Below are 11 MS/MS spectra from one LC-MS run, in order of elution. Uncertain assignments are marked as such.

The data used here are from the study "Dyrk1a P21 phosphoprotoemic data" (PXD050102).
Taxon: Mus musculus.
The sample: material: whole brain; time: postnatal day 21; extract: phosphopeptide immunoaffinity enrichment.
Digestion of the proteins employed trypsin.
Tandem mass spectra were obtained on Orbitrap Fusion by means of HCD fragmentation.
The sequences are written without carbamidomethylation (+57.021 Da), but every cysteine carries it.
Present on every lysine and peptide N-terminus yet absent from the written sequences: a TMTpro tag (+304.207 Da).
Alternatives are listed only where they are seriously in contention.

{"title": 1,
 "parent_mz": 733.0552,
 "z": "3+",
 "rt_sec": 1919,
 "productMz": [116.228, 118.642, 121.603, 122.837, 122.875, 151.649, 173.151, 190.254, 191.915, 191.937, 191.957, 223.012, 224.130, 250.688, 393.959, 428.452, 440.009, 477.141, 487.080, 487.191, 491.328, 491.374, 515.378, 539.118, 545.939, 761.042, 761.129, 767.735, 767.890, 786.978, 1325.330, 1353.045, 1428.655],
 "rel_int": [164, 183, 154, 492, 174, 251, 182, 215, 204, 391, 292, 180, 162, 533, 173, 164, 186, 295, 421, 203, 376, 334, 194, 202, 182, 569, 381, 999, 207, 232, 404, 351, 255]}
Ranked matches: no reliable match

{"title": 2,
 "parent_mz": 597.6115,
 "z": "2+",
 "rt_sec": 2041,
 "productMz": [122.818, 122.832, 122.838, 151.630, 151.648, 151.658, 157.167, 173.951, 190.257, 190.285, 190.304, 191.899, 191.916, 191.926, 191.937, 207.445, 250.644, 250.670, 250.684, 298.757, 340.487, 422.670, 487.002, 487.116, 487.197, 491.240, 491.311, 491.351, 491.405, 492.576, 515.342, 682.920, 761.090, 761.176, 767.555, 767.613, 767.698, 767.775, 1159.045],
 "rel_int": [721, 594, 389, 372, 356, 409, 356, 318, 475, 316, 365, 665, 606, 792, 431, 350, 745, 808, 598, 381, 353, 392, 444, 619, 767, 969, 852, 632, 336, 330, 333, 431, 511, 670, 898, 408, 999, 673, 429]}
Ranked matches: unidentified

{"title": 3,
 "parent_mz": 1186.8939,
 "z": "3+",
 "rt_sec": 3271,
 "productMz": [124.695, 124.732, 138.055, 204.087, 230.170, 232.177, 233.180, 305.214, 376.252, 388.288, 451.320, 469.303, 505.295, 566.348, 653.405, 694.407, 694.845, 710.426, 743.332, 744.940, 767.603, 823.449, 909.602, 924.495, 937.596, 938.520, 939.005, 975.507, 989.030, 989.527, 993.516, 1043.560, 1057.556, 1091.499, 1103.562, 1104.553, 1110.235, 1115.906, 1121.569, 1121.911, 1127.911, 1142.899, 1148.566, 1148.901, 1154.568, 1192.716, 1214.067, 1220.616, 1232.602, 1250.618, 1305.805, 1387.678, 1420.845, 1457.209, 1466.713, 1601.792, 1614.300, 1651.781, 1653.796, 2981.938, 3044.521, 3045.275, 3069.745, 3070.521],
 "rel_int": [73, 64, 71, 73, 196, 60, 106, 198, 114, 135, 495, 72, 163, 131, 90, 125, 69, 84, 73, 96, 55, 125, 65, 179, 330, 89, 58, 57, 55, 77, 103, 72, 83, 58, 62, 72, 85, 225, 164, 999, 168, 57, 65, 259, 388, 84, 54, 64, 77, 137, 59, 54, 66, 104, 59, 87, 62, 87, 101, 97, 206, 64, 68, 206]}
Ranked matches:
#1 AM(ox)THADPTELTLSGLEAFS(ph)FDY(ph)MVK: doubtful, 25%
#2 AM(ox)THADPTELTLS(ph)GLEAFS(ph)FDYMVK: doubtful, 10%
#3 AM(ox)THADPTELTLS(ph)GLEAFSFDY(ph)MVK: doubtful, 5%
#4 something unlisted: tentative, 60%
Matched peaks, assuming the first:
y1+ 451.320
tag ion 305.214
b1+ 376.252
b12+ 1601.792
b18++ 1103.562
b10+ 1387.678

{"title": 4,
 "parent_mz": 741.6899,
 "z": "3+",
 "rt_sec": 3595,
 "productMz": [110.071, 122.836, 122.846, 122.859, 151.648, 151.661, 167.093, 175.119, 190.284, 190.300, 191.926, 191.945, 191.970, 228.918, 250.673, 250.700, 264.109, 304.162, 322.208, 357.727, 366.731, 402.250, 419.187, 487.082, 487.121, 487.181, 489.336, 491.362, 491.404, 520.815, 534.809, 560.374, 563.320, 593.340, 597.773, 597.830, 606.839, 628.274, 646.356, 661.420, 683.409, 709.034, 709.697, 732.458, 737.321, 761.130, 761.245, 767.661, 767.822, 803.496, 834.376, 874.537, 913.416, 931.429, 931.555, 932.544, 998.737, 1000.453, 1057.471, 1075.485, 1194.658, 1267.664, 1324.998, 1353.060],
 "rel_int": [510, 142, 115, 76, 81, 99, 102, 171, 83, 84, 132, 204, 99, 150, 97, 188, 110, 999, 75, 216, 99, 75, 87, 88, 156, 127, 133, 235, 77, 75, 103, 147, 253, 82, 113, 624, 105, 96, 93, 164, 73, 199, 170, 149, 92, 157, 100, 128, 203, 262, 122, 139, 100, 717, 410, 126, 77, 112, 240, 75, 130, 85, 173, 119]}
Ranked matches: none found

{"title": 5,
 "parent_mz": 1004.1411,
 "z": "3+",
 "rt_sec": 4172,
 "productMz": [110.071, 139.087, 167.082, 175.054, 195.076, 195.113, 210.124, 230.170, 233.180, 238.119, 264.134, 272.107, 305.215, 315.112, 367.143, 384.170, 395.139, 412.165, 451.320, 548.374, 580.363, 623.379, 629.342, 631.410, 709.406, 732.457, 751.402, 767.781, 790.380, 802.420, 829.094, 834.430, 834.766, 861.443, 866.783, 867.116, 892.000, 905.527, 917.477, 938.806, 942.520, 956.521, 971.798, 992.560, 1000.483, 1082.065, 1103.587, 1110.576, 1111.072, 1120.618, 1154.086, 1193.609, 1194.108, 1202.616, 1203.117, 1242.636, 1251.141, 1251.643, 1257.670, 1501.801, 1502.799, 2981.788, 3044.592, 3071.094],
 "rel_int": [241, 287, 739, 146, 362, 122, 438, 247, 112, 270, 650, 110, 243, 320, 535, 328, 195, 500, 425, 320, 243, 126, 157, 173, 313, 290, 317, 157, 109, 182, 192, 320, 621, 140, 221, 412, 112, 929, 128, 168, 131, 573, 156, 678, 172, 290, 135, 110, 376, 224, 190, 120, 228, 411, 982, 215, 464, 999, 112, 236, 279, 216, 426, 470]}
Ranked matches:
#1 GSCGLS(ph)RVDS(ph)TTCLFPVEEK: doubtful, 15%
#2 GS(ph)CGLSRVDS(ph)TTCLFPVEEK: doubtful, 10%
#3 GS(ph)CGLS(ph)RVDSTTCLFPVEEK: doubtful, 10%
#4 GSCGLS(ph)RVDST(ph)TCLFPVEEK: doubtful, 5%
#5 something unlisted: tentative, 60%
Matched peaks, assuming the first:
y5+ 905.527
y1+ 451.320
y3+ 709.406
y2+ 580.363
tag ion 305.215
b8-H3PO4+ 1103.587

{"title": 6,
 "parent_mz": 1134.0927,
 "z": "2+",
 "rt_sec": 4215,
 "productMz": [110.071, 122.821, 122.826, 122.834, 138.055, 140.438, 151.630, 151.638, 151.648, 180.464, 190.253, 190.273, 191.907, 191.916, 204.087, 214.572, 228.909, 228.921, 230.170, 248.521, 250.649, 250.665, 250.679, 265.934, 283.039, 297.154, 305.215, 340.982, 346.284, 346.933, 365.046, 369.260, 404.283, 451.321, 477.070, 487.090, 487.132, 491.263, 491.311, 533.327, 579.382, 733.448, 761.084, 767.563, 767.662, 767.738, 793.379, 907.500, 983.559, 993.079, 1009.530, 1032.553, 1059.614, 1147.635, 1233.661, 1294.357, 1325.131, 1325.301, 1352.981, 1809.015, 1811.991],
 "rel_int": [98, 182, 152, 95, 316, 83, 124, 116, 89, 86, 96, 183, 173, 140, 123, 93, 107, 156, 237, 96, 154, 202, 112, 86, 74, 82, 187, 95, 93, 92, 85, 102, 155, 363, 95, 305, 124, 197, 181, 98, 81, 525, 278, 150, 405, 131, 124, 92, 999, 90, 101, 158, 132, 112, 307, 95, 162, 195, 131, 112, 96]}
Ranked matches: not identified

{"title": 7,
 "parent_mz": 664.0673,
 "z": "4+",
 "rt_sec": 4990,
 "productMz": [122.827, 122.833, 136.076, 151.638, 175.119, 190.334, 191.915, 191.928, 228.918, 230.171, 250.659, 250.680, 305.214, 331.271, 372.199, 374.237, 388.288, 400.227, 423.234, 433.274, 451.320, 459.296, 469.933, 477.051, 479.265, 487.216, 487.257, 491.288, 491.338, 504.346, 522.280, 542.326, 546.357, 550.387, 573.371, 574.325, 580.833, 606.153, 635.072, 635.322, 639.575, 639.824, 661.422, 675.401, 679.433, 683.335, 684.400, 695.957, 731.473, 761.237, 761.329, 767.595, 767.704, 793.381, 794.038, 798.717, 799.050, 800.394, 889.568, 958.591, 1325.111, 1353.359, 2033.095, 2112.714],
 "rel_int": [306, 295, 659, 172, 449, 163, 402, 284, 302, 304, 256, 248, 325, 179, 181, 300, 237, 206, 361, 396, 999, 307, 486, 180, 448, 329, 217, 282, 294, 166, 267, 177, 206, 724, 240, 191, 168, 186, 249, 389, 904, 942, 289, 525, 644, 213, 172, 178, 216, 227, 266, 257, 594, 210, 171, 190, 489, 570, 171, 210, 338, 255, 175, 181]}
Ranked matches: not identified

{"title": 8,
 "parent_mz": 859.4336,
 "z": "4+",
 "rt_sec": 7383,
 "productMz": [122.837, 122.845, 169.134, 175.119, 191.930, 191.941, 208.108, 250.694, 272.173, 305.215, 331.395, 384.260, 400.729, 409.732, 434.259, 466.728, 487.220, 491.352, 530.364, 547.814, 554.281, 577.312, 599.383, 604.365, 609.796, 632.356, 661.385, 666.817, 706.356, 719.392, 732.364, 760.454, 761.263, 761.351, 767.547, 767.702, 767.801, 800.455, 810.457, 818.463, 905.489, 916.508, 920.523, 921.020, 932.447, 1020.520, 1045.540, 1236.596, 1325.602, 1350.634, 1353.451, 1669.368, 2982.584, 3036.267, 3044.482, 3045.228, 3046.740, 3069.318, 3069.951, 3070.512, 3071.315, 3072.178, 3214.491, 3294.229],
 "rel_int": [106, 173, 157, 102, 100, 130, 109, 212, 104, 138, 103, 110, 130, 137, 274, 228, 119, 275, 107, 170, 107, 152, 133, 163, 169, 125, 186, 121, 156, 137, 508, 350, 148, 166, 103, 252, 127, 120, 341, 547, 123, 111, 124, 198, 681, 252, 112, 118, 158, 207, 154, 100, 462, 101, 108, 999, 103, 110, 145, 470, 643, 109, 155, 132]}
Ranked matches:
#1 HQETYGSTQHLPYSEVVTSAPGTMTRPR: doubtful, 15%
#2 ALNGVSS(ph)PVSSNPKS(ph)PVLPEEAPFSR: doubtful, 10%
#3 ALNGVSSPVS(ph)SNPKS(ph)PVLPEEAPFSR: doubtful, 5%
#4 ALNGVSSPVSS(ph)NPKS(ph)PVLPEEAPFSR: doubtful, 5%
#5 something unlisted: leaning, 65%
Matched peaks, assuming the first:
b6+ 1020.520
tag ion 305.215
y23++ 1236.596
b7++ 554.281
y2+ 272.173
y1+ 175.119

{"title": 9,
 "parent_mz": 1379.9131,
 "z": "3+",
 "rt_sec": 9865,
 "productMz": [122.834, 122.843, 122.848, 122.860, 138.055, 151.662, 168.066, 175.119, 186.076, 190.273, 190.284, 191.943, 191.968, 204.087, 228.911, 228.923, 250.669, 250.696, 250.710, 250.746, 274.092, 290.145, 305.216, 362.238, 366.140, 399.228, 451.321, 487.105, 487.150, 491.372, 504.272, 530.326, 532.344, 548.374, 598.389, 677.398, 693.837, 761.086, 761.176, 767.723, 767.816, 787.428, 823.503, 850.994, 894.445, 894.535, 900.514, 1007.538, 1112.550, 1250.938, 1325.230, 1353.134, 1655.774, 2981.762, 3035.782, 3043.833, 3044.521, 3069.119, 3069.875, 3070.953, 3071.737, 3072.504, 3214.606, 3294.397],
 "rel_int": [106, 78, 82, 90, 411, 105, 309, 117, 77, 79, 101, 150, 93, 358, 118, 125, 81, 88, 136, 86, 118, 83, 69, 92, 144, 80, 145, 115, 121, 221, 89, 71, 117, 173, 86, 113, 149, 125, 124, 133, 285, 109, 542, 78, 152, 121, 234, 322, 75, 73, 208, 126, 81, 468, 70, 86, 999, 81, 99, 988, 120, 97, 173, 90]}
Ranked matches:
#1 GPAFCGLYDTSSLLQYCNDDNLS(ph)GTS(ph)GM(ox)EVDDR: doubtful, 10%
#2 GPAFCGLYDTSSLLQYCNDDNLS(ph)GT(ph)SGM(ox)EVDDR: doubtful, 5%
#3 GPAFCGLYDTSSLLQYCNDDNLSGT(ph)S(ph)GM(ox)EVDDR: doubtful, 5%
#4 something unlisted: leaning, 80%
Matched peaks, assuming the first:
b7+ 1007.538
b6+ 894.445
y1+ 175.119
b4+ 677.398
b1+ 362.238
y2+ 290.145
b3+ 530.326
tag ion 305.216

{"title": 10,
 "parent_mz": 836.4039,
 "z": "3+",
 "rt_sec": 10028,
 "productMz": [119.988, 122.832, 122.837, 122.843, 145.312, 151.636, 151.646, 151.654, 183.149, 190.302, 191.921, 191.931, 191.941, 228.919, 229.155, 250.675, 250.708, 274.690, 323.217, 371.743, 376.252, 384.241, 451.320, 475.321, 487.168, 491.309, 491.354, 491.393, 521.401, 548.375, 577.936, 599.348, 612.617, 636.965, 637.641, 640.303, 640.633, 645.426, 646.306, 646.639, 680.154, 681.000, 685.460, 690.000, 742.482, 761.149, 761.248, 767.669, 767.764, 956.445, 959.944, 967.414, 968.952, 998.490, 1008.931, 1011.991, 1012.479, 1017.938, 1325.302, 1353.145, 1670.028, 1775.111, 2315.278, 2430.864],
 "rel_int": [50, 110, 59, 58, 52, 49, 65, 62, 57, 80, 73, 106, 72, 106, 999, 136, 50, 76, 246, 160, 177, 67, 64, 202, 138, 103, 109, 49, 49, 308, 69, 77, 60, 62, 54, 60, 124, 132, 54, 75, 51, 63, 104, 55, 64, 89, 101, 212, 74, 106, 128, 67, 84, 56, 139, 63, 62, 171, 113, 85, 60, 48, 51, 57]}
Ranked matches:
#1 MSCQQS(ph)QQQFQPPPK: doubtful, 20%
#2 MS(ph)CQQSQQQFQPPPK: doubtful, 15%
#3 something unlisted: leaning, 65%
Matched peaks, assuming the first:
y2+ 548.375
y3++ 323.217
y4++ 371.743
y3+ 645.426
y2++ 274.690
y4+ 742.482
y1+ 451.320

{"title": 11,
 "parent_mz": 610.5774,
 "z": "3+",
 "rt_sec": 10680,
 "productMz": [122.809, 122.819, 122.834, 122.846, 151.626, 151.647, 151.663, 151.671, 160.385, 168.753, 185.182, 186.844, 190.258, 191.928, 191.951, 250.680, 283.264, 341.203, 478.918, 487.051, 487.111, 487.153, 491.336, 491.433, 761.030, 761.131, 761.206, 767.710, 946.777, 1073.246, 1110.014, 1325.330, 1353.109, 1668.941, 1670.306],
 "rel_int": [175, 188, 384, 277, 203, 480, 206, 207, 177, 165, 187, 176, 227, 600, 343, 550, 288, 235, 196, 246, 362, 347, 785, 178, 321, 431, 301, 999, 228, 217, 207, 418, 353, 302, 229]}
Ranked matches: unassigned